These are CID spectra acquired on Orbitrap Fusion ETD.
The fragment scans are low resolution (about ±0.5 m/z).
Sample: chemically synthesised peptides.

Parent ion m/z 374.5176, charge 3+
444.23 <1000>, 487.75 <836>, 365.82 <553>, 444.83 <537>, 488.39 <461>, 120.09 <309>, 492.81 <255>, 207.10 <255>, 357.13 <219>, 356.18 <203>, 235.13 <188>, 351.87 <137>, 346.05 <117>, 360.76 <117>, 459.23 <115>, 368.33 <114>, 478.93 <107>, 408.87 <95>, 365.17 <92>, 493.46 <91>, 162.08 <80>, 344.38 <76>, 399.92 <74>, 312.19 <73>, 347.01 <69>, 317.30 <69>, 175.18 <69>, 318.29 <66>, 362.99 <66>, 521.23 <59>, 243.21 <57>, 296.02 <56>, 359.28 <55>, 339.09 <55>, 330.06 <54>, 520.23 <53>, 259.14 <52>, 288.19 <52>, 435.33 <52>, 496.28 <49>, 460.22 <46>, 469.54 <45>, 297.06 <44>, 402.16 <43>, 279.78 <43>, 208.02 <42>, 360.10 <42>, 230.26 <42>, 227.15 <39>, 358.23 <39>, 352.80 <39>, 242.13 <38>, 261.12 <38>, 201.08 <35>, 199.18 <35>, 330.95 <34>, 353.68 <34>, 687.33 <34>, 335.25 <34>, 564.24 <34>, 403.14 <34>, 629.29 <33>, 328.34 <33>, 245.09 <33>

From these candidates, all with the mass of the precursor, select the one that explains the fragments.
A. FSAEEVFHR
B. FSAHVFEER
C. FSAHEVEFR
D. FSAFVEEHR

FSAEEVFHR, listed as A. Ion matches (b and y): 13 for A, 5 for B, 6 for C and 7 for D.

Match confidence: 99%
What each peak is: 175.18 is y1, 312.19 is y2, 459.23 is y3, 687.33 is y5, 408.87 is y6++, 444.23 is y7++, 487.75 is y8++, 235.13 is b2, 564.24 is b5, 478.93 is y8-H2O++, 207.10 is a2, 120.09 is imm(F), 460.22 is y3 isotope